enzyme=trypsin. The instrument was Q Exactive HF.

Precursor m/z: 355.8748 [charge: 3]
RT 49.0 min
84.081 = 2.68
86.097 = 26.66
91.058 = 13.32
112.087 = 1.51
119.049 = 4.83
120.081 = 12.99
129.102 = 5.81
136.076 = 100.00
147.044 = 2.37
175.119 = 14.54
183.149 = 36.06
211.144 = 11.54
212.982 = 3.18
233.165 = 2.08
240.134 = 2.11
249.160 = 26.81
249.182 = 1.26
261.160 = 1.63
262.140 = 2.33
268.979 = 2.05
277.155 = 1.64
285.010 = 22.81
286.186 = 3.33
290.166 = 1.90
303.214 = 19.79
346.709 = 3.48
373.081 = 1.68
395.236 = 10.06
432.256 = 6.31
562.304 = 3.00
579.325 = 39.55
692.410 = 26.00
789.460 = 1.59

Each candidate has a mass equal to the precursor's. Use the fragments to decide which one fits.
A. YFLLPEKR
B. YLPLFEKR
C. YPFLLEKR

B, namely YLPLFEKR. Matched b and y ion counts: 3 for A, 10 for B and 3 for C.

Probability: 0.99
What each peak is:
y1 175.119
y2 303.214
y3 432.256
y4 579.325
y4²⁺ 290.166
y5 692.410
y5²⁺ 346.709
y6 789.460
y6²⁺ 395.236
b2 277.155
y2-NH3 286.186
y4-NH3 562.304
a2 249.160
int LP-CO 183.149
int LP 211.144
int LF-CO 233.165
int LF 261.160
imm(K-NH3) 84.081
imm(L/I) 86.097
imm(R-NH3) 112.087
imm(F) 120.081
imm(Y) 136.076